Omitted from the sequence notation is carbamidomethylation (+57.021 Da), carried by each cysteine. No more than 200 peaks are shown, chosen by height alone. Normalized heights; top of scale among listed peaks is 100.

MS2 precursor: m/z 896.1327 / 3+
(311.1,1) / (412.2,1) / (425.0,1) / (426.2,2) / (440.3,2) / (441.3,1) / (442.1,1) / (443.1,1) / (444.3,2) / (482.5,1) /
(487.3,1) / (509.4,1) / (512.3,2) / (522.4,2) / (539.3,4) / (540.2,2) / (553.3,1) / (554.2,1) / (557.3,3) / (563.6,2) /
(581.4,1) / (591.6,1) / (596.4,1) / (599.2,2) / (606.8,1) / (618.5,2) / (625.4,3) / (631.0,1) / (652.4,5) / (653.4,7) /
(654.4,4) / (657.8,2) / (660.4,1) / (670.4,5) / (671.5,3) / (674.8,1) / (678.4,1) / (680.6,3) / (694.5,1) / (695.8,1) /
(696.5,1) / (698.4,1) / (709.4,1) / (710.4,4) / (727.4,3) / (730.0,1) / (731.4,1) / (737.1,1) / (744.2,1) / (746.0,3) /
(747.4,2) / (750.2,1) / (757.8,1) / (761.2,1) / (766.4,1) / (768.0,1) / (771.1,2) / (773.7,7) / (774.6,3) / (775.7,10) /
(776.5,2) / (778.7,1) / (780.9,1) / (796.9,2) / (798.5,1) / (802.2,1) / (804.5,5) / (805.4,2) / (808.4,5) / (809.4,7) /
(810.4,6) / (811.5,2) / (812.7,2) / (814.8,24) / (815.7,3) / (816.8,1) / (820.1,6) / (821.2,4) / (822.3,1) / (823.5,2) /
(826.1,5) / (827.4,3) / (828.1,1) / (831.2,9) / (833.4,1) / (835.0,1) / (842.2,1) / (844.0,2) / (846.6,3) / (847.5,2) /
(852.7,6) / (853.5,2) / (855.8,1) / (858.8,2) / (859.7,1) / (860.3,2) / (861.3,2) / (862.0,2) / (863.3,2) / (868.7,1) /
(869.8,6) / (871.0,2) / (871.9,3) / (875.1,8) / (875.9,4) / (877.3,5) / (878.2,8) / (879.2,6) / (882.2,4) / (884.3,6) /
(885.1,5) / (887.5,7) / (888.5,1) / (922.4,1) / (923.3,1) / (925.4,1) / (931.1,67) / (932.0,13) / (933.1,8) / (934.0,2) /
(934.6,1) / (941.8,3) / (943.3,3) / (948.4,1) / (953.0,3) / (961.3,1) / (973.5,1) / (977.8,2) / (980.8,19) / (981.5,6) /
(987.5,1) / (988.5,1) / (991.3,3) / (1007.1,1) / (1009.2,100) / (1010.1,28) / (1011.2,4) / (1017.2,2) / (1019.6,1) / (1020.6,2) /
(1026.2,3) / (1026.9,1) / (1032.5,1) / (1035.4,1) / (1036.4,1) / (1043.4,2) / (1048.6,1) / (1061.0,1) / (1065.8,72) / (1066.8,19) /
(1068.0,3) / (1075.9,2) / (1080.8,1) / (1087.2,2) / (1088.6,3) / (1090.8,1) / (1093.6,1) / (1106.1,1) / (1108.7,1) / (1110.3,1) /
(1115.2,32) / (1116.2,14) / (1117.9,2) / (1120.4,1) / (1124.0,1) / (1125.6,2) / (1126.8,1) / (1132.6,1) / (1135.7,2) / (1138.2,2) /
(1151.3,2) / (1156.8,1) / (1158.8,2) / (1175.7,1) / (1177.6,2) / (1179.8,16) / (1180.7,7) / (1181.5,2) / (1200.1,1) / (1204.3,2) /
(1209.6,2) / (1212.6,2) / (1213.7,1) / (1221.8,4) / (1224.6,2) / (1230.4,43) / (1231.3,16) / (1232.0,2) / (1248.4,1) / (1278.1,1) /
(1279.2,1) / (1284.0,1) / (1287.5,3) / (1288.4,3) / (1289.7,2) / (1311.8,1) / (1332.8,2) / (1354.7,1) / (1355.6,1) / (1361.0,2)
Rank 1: LNTEVLGVSIDSVFSHLAWVQTDR (firm)
Theoretical neutral mass: 2685.3762 Da | Matched intensity: 47% | Cleavages seen: 10 of 23 | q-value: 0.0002 | Neutral mass: 2685.376 Da | Residues the ladder does not order: L1-N2, D11-A18, W19-R24
Annotation: 539.3: b5-H2O; 557.3: b5; 652.4: b6-H2O; 670.4: b6; 671.5: b6 isotope; 710.4: b7-NH3; 727.4: b7; 804.5: y6; 805.4: y6 isotope; 808.4: b8-H2O; 814.8: y22-H2O+++ or y22-NH3+++; 831.2: y14++; 887.5: y15++; 931.1: y16++; 980.8: y17++; 1009.2: y18++; 1065.8: y19++; 1115.2: y20++; 1179.8: y21++; 1230.4: y22++

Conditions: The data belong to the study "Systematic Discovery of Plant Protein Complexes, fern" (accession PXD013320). This one is from Ceratopteris richardii. Conditions of this sample: run type: fraction series; material: frond extract; extract: native extract, size exclusion chromatography. Enzyme used for proteolysis: trypsin. MS/MS acquired on Orbitrap Fusion. Fragments were measured at unit resolution, so match them within 0.5 m/z.